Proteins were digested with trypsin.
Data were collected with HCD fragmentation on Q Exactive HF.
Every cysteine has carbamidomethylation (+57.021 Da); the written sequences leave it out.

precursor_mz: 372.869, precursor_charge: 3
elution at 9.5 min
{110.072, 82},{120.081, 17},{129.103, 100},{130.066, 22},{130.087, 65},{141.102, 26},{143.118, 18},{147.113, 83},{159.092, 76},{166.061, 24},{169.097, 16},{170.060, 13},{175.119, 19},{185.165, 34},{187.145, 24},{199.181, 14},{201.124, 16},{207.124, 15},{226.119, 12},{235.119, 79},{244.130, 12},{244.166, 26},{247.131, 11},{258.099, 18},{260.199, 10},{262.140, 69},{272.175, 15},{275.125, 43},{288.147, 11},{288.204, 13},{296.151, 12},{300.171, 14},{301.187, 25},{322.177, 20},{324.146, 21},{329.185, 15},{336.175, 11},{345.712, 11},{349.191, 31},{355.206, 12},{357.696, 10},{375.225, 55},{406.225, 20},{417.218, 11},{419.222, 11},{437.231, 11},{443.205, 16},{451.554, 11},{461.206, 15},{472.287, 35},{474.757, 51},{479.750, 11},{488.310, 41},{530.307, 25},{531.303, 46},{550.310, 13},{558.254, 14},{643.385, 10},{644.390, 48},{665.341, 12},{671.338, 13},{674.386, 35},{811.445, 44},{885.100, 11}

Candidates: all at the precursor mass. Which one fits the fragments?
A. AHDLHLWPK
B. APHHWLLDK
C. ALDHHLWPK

Select B (APHHWLLDK). The number of matched b and y ions is 2 for A, 9 for B and 2 for C.

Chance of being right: 0.99
Peak annotations: 129.103 y1-H2O, 147.113 y1, 110.072 immonium H, 235.119 int. PH, 159.092 immonium W, 262.140 y2, 130.087 y1-NH3, 375.225 y3, 474.757 y7++, 811.445 y6, 275.125 int. HH, 488.310 y4, 674.386 y5, 349.191 y8+++, 141.102 a2, 324.146 int. HW, 406.225 y6++, 169.097 b2, 329.185 y5-NH3++, 461.206 int. HHW, 272.175 int. WL-CO, 207.124 int. PH-CO, 300.171 int. WL, 558.254 int. PHHW, 550.310 int. HWLL, 671.338 int. PHHWL, 244.130 y2-H2O, 296.151 int. HW-CO, 247.131 int. HH-CO, 437.231 int. HWL, 288.147 b3-H2O